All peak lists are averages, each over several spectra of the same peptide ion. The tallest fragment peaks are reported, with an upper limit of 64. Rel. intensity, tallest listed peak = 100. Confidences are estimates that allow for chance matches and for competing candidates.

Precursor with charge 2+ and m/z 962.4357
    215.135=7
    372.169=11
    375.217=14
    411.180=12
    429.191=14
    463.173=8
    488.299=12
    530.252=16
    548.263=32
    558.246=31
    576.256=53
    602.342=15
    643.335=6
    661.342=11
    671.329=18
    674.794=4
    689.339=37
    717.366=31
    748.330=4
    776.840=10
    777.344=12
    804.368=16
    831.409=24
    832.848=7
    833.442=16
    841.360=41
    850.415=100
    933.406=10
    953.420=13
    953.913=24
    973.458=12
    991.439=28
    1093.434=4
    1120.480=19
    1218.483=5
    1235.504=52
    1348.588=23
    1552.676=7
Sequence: EIEGFIDEC[Carbamidomethyl]NN[Deamidated]NLDLK (confidence 80%); or EIEGFIDEC[Carbamidomethyl]NNN[Deamidated]LDLK (confidence 10%); or EIEGFIDEC[Carbamidomethyl]N[Deamidated]NNLDLK (confidence 5%)
Ions assigned (top candidate): 576.256 = b5 | 1235.504 = y10 | 841.360 = y14²⁺ | 689.339 = b6 | 548.263 = a5 | 558.246 = b5-H2O | 717.366 = y6 | 991.439 = y8 | 831.409 = y7 | 953.913 = precursor-NH3²⁺ | 1348.588 = y11 | 1120.480 = y9 | 671.329 = b6-H2O | 804.368 = b7 | 602.342 = y5 | 375.217 = y3 | 429.191 = b4 | 953.420 = precursor-H2O²⁺ | 411.180 = b4-H2O | 488.299 = y4 | 777.344 = y13²⁺ iso1 | 661.342 = a6 | 372.169 = b3 | 933.406 = b8 | 776.840 = y13²⁺ | 832.848 = y14-NH3²⁺ | 215.135 = a2 | 1552.676 = y13 | 1218.483 = y10-NH3 | 674.794 = y11²⁺ | 748.330 = y12²⁺ | 1093.434 = b9

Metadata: The sample under study is from Zea mays. Dissociation method: CID.